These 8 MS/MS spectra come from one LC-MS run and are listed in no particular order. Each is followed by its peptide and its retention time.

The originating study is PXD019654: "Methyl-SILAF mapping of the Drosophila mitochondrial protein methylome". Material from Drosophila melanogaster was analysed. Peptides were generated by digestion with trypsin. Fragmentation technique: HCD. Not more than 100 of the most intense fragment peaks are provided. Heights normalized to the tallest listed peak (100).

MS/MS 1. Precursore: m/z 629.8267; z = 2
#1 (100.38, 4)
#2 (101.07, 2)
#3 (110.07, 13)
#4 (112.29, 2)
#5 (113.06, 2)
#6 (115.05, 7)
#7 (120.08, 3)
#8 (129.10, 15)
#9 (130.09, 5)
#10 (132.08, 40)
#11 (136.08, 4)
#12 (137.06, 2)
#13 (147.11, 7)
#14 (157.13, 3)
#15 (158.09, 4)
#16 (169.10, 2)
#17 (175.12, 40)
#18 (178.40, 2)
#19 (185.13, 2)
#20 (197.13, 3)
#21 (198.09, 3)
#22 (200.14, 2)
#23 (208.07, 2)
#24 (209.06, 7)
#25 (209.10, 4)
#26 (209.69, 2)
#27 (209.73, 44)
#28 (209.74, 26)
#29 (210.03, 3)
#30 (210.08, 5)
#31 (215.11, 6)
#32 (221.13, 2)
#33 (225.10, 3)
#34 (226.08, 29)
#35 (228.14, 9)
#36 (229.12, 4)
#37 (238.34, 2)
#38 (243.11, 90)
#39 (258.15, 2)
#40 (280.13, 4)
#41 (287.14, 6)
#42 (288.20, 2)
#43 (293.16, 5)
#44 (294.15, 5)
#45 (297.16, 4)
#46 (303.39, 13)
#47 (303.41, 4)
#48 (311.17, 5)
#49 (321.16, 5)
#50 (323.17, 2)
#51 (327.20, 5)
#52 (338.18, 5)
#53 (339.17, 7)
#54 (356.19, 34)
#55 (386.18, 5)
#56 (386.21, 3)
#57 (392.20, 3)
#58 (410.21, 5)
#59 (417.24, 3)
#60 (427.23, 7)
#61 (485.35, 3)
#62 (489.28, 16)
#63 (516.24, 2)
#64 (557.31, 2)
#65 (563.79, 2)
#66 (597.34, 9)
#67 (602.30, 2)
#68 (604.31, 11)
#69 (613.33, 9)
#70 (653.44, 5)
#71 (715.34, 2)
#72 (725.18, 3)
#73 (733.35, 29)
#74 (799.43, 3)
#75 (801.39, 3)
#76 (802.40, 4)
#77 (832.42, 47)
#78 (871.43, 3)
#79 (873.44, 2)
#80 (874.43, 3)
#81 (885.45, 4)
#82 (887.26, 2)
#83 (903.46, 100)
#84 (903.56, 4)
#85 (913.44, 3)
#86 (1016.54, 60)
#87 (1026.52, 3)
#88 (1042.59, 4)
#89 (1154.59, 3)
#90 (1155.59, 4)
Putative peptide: NQIAVEDNSLR
Confidence: 99%
Runners-up: -
Ion assignments: 101.07 is immonium Q; 157.13 is int. IA-CO; 158.09 is y1-NH3+; 175.12 is y1+; 185.13 is int. IA; 215.11 is a2+; 225.10 is b2-H2O+; 226.08 is b2-NH3+; 229.12 is int. VE; 243.11 is b2+; 288.20 is y2+; 294.15 is y5-NH3++; 338.18 is b3-H2O+; 339.17 is b3-NH3+; 356.19 is b3+; 410.21 is b4-NH3+; 427.23 is b4+; 489.28 is y4+; 563.79 is y10-H2O++; 604.31 is y5+; 715.34 is y6-H2O+; 733.35 is y6+; 832.42 is y7+; 885.45 is y8-H2O+; 903.46 is y8+; 1016.54 is y9+
RT: 70.1 min

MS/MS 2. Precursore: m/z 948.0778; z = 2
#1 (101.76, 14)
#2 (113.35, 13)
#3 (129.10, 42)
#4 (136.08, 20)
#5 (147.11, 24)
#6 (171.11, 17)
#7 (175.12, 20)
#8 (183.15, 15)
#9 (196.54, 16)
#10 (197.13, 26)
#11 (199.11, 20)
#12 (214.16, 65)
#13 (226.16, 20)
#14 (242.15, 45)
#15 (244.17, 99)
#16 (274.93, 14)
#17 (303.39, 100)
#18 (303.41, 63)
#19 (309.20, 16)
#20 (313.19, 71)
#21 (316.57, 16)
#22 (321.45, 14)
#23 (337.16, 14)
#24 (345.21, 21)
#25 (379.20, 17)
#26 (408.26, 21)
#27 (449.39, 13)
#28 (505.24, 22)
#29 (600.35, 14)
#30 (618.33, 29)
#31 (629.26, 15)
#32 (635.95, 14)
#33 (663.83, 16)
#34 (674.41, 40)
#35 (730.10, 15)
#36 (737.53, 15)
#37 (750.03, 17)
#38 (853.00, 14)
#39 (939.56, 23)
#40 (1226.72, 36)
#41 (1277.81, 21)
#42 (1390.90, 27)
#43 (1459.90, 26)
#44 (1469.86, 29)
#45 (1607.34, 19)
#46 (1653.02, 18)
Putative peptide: QIALPFRKPLILC(+57.02)TPK
Confidence: 99%
Runners-up: -
Ion assignments: 129.10 is y1-H2O+; 147.11 is y1+; 214.16 is a2+; 226.16 is y2-H2O+; 242.15 is b2+; 244.17 is y2+; 313.19 is b3+; 345.21 is y3+; 408.26 is b4-H2O+; 505.24 is y4+; 618.33 is y5+; 939.56 is precursor-NH3++; 1277.81 is b11+; 1390.90 is b12+; 1469.86 is y12+
RT: 113.1 min

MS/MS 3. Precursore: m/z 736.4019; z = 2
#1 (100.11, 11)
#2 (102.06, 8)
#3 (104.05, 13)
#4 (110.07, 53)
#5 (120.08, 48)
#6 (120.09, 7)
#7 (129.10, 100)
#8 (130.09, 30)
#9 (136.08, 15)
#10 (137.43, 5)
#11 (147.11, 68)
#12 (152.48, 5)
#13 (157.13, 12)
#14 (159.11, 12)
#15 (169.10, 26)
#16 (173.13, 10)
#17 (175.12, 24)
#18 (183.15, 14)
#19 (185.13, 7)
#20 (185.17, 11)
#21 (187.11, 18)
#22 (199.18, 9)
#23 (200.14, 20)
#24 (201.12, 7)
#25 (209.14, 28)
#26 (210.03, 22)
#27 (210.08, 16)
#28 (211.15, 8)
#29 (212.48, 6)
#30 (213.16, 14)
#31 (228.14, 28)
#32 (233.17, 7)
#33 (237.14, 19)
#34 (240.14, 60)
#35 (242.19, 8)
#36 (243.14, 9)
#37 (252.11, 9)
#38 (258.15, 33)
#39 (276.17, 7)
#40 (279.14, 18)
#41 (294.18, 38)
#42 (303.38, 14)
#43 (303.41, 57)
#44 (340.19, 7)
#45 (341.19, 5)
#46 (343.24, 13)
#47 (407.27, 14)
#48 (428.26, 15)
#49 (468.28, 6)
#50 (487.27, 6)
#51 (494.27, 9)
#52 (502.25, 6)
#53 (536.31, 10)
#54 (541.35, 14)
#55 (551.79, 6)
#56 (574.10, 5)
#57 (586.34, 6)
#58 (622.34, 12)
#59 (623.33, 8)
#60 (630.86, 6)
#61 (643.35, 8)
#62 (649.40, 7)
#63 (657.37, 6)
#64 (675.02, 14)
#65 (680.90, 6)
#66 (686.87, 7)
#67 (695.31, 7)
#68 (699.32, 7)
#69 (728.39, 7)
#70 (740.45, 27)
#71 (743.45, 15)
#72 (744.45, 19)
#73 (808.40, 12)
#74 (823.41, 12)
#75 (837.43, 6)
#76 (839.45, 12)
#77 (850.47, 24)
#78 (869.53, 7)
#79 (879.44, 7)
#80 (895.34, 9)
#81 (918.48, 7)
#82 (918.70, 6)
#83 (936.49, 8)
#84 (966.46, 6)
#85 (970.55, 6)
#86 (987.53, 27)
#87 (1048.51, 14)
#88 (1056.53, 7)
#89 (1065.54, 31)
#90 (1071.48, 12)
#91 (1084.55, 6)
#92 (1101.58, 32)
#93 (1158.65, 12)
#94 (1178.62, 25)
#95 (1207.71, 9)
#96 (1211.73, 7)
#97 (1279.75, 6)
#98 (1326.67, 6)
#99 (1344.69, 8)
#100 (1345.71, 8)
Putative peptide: VSAINHNSIELFK
Confidence: 99%
Runners-up: -
Ion assignments: 102.06 is immonium E; 110.07 is immonium H; 120.08 is immonium F; 129.10 is y1-H2O+; 130.09 is y1-NH3+; 147.11 is y1+; 157.13 is int. AI-CO; 159.11 is a2+; 169.10 is b2-H2O+; 173.13 is int. SI-CO; 185.13 is int. AI; 187.11 is b2+; 200.14 is int. IN-CO; 201.12 is int. SI; 228.14 is int. IN; 240.14 is b3-H2O+; 243.14 is int. IE; 252.11 is int. NH; 258.15 is b3+; 276.17 is y2-H2O+; 294.18 is y2+; 407.27 is y3+; 494.27 is y8++; 536.31 is y4+; 622.34 is b6+; 643.35 is y11++; 649.40 is y5+; 686.87 is y12++; 823.41 is b8+; 850.47 is y7+; 918.48 is b9-H2O+; 936.49 is b9+; 987.53 is y8+; 1048.51 is b10-NH3+; 1065.54 is b10+; 1084.55 is y9-NH3+; 1101.58 is y9+; 1178.62 is b11+
RT: 94.9 min

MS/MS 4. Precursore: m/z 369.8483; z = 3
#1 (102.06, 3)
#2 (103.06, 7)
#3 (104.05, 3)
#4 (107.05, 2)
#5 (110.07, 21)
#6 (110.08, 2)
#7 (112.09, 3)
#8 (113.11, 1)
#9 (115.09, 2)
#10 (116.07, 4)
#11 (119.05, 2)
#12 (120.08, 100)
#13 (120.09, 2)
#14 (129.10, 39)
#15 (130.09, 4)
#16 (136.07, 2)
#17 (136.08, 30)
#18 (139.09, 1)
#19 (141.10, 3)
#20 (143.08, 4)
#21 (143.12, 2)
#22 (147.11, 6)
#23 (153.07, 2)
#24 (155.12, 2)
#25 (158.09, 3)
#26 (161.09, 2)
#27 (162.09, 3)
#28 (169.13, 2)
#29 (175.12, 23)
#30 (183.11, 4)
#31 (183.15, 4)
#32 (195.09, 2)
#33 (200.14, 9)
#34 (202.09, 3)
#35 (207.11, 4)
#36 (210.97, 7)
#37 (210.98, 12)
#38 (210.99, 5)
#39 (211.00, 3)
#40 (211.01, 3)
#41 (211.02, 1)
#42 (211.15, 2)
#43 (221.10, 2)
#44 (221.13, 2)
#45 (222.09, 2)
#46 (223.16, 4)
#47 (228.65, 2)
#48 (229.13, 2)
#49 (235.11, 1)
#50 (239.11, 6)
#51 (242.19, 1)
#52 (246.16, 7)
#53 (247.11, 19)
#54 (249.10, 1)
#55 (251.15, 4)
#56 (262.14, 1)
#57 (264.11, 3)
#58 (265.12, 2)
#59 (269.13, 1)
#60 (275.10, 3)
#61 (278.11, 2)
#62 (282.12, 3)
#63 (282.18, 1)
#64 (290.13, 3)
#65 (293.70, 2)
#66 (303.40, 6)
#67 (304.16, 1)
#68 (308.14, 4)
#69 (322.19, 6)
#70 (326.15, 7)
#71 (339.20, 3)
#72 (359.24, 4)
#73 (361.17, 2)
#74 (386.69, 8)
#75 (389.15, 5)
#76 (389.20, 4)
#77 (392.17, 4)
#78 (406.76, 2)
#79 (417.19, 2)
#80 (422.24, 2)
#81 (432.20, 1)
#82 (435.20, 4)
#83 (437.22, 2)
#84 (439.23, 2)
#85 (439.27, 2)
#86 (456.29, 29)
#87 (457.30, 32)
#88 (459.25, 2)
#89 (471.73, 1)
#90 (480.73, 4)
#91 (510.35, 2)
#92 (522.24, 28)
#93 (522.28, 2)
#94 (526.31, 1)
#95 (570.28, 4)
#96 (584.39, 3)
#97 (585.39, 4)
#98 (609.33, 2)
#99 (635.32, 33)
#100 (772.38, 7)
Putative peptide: FSTHLSMER
Confidence: 99%
Runners-up: -
Ion assignments: 102.06 is immonium E; 104.05 is immonium M; 110.07 is immonium H; 112.09 is immonium R-NH3; 120.08 is immonium F; 158.09 is y1-NH3+; 175.12 is y1+; 207.11 is a2+; 235.11 is b2+; 304.16 is y2+; 308.14 is int. STH-H2O; 326.15 is int. STH; 386.69 is y6++; 417.19 is y3-H2O+; 435.20 is y3+; 437.22 is y7++; 439.23 is int. STHL; 471.73 is y8-H2O++; 480.73 is y8++; 522.24 is y4+; 635.32 is y5+; 772.38 is y6+
RT: 72.5 min

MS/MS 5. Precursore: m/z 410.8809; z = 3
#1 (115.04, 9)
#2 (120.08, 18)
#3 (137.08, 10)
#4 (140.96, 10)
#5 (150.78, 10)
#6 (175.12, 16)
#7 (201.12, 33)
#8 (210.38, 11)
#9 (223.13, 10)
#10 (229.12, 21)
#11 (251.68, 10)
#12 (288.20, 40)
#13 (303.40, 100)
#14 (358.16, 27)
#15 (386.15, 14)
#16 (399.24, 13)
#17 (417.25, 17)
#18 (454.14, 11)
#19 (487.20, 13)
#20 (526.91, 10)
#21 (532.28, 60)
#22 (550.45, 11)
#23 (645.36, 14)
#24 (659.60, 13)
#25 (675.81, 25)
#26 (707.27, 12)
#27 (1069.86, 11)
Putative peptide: DLEEVLDEIR
Confidence: 99%
Runners-up: -
Ion assignments: 175.12 is y1+; 201.12 is a2+; 229.12 is b2+; 288.20 is y2+; 358.16 is b3+; 399.24 is y3-H2O+; 417.25 is y3+; 487.20 is b4+; 532.28 is y4+; 645.36 is y5+
RT: 133.2 min

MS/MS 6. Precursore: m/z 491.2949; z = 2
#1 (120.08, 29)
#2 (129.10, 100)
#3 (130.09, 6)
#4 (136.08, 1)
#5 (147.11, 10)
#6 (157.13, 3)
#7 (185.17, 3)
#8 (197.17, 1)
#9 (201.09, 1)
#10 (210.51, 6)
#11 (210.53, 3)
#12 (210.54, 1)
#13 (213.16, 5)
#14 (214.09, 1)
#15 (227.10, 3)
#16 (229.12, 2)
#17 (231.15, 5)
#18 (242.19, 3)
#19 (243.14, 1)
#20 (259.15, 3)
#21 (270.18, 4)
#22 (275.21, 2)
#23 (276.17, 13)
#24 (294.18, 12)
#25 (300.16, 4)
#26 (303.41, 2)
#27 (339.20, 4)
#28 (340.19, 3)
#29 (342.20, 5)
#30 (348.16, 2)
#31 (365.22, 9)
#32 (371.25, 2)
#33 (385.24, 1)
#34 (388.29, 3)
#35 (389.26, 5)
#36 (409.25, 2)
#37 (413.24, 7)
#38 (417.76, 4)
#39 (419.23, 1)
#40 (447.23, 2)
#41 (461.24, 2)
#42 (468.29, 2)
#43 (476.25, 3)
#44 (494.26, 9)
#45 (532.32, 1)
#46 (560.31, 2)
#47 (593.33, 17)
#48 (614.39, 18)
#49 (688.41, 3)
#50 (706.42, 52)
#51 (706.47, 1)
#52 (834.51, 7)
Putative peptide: FKLVEAFK
Confidence: 99%
Runners-up: -
Ion assignments: 120.08 is immonium F; 129.10 is y1-H2O+; 130.09 is y1-NH3+; 147.11 is y1+; 185.17 is int. LV-CO; 201.09 is int. EA; 213.16 is int. LV; 229.12 is int. VE; 242.19 is int. KL; 259.15 is b2-NH3+; 276.17 is b2+; 294.18 is y2+; 300.16 is int. VEA; 342.20 is int. LVE; 348.16 is int. EAF; 365.22 is y3+; 371.25 is b3-H2O+; 389.26 is b3+; 409.25 is y7-NH3++; 413.24 is int. LVEA; 417.76 is y7++; 447.23 is int. VEAF; 476.25 is y4-H2O+; 494.26 is y4+; 593.33 is y5+; 688.41 is b6+; 706.42 is y6+; 834.51 is y7+
RT: 94.7 min

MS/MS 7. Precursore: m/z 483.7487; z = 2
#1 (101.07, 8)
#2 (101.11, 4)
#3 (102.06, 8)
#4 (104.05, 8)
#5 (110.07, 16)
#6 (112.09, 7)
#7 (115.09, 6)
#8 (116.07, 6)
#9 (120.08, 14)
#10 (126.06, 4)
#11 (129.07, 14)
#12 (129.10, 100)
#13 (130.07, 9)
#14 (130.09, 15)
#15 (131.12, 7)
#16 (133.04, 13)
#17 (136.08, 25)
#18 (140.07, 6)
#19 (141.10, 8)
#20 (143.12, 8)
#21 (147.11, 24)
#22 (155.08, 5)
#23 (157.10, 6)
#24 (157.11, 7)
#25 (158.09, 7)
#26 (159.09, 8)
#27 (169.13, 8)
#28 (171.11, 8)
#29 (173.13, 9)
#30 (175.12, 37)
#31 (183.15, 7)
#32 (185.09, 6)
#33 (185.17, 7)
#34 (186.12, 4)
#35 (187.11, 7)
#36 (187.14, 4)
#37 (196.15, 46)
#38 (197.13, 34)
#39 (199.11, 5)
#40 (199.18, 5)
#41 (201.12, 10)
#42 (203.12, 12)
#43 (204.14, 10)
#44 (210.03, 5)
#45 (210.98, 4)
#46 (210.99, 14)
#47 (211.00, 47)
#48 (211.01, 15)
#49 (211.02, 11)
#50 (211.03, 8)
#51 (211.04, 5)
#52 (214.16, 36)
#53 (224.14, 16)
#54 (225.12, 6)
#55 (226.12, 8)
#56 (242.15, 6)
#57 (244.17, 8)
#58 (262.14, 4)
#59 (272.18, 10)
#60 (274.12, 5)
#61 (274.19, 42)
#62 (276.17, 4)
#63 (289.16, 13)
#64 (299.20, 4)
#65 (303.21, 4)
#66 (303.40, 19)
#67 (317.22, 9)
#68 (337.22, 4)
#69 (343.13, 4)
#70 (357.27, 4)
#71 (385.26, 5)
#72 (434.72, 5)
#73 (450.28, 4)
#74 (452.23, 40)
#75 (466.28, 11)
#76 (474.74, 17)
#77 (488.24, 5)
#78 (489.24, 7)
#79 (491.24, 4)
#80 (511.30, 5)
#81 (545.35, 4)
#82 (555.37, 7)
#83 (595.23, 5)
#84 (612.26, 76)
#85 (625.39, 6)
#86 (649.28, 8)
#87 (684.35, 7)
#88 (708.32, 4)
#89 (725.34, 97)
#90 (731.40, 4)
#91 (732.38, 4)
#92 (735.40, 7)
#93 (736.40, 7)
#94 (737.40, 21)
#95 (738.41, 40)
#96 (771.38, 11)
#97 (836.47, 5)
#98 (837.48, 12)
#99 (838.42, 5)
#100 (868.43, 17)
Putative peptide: QILC(+57.02)YNR
Confidence: 99%
Runners-up: -
Ion assignments: 101.07 is a1+; 112.09 is immonium R-NH3; 133.04 is immonium C(cam); 136.08 is immonium Y; 157.11 is y1-H2O+; 158.09 is y1-NH3+; 175.12 is y1+; 214.16 is a2+; 224.14 is b2-H2O+; 225.12 is b2-NH3+; 242.15 is b2+; 289.16 is y2+; 337.22 is b3-H2O+; 452.23 is y3+; 474.74 is precursor-H2O++; 595.23 is y4-NH3+; 612.26 is y4+; 708.32 is y5-NH3+; 725.34 is y5+; 838.42 is y6+
RT: 66.5 min

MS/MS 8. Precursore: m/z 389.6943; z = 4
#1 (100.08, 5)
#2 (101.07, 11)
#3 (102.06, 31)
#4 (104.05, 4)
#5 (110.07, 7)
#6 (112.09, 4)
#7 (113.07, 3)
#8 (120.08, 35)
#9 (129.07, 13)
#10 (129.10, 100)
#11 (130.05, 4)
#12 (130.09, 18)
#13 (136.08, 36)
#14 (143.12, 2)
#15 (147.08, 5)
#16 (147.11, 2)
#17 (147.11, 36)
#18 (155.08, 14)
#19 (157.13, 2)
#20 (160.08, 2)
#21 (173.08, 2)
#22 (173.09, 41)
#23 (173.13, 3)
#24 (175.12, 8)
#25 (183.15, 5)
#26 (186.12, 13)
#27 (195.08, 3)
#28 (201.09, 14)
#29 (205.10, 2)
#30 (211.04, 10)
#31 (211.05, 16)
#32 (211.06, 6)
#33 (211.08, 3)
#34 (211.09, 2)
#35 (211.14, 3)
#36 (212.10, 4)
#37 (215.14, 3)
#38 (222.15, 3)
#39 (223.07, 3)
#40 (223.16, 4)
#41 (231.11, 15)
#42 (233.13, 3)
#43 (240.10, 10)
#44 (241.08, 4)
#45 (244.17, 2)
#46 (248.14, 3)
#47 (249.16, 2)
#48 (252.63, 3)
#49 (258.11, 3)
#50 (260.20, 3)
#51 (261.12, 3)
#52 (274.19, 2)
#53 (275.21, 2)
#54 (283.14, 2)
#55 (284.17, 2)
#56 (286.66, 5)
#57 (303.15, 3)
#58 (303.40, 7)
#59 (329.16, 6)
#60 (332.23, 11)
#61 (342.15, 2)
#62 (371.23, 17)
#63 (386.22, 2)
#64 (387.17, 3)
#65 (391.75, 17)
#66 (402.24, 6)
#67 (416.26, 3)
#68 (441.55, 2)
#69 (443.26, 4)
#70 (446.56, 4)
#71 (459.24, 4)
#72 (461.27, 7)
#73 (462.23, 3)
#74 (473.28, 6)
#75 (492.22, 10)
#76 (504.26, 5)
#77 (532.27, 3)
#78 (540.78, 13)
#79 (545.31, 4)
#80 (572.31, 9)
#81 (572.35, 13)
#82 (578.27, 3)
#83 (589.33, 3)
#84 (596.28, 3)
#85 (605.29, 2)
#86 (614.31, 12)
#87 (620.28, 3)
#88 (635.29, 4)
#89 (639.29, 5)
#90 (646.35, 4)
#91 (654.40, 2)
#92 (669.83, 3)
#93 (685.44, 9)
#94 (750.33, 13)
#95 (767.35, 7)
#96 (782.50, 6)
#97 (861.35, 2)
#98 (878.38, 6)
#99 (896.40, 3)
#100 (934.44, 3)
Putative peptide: AEQFYRGDQEGKK
Confidence: 99%
Runners-up: -
Ion assignments: 101.07 is immonium Q; 102.06 is immonium E; 112.09 is immonium R-NH3; 120.08 is immonium F; 129.10 is y1-H2O+; 130.09 is y1-NH3+; 136.08 is immonium Y; 147.11 is y1+; 173.09 is a2+; 201.09 is b2+; 275.21 is y2+; 286.66 is y5-NH3++; 329.16 is int. RGD; 332.23 is y3+; 443.26 is y4-H2O+; 459.24 is y8++; 461.27 is y4+; 492.22 is int. YRGD; 532.27 is y9-NH3++; 540.78 is y9++; 572.31 is y5-NH3+; 589.33 is y5+; 614.31 is y10++; 669.83 is y11-NH3++
RT: 47.0 min